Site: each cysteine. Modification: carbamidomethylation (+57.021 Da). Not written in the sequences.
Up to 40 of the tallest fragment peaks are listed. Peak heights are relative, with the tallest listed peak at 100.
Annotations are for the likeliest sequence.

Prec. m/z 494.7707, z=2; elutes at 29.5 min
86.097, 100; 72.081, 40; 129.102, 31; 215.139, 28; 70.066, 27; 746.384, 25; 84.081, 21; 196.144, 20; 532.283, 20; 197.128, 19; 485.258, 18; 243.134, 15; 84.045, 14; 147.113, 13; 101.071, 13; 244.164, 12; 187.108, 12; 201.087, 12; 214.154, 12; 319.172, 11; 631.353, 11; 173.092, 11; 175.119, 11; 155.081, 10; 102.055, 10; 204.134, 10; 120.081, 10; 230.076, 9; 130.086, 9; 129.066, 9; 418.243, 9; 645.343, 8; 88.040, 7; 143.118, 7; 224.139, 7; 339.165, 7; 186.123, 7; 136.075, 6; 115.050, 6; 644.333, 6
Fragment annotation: y1 147.113; y2 204.134; b2 243.134; y1-H2O 129.102; y1-NH3 130.086; y2-H2O 186.123; y2-NH3 187.108; a2 215.139; immonium V 72.081; immonium E-H2O 84.045; immonium K-NH3 84.081; immonium L/I 86.097; immonium E 102.055
Putative peptide: LEAEGVSVGK
Reliability: high
Modified residues: none
Monoisotopic mass: 987.5237 Da
Mass error: +3.2 ppm
Intensity explained: 49%
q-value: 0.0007
Protein's organism: Phaeocystis antarctica
Residues whose order the peaks leave open: L1-E2, A3-V8

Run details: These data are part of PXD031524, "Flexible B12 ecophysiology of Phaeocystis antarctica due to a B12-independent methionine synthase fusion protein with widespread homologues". The sample was taken from Phaeocystis antarctica. The enzyme used for digestion was trypsin. Note that the instrument was Q Exactive.